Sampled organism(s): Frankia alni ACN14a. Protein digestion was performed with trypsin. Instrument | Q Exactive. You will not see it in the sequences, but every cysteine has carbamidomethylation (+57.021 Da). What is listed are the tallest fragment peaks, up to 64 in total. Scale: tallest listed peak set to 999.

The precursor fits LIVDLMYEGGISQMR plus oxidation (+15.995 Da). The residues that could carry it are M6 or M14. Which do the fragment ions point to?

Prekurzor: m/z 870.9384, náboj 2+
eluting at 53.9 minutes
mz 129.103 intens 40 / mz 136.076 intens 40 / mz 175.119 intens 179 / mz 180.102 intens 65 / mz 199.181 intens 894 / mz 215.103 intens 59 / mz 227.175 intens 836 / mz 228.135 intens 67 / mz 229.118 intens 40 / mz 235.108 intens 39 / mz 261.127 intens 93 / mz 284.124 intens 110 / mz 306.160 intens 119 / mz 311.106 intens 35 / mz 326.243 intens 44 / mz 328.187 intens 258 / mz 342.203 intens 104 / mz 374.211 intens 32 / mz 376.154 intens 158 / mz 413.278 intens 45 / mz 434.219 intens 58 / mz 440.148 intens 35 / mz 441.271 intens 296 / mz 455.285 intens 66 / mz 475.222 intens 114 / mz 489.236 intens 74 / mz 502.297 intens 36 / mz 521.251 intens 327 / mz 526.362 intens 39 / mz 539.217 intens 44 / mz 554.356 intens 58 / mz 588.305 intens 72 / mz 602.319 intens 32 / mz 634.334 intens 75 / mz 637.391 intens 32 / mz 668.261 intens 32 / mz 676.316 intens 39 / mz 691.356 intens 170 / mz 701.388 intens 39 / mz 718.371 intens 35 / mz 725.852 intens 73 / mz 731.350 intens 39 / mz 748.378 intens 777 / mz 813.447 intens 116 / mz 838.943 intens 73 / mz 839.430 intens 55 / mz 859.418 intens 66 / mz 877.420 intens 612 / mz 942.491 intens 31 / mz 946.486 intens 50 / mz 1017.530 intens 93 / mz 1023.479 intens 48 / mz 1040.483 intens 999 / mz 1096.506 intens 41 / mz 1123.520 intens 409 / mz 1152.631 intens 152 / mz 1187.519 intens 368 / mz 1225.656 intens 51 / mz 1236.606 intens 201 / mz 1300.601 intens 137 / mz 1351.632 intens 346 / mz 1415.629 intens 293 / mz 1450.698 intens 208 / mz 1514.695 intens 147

A fit to y7 at 748.378, y8 at 877.420 and y9 at 1040.483 is obtained with M6 and not with M14. The location is M6: LIVDLM(ox)YEGGISQMR.

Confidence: 99%
Peaks accounted for: 136.076 = immonium Y, 175.119 = y1, 199.181 = a2, 215.103 = int(VD), 227.175 = b2, 228.135 = int(GGI), 229.118 = int(DL), 261.127 = int(LM(ox)), 306.160 = y2, 311.106 = int(M(ox)Y), 326.243 = b3, 328.187 = int(IVD), 376.154 = int(DLM(ox)), 413.278 = a4, 434.219 = y3, 440.148 = int(M(ox)YE), 441.271 = b4, 475.222 = int(VDLM(ox)), 521.251 = y4, 526.362 = a5, 539.217 = int(DLM(ox)Y), 554.356 = b5, 634.334 = y5, 637.391 = b6-64, 691.356 = y6, 701.388 = b6, 731.350 = y7-17, 748.378 = y7, 838.943 = p-64^2, 877.420 = y8, 1040.483 = y9, 1123.520 = y10-64, 1187.519 = y10, 1236.606 = y11-64, 1300.601 = y11, 1351.632 = y12-64, 1415.629 = y12, 1450.698 = y13-64, 1514.695 = y13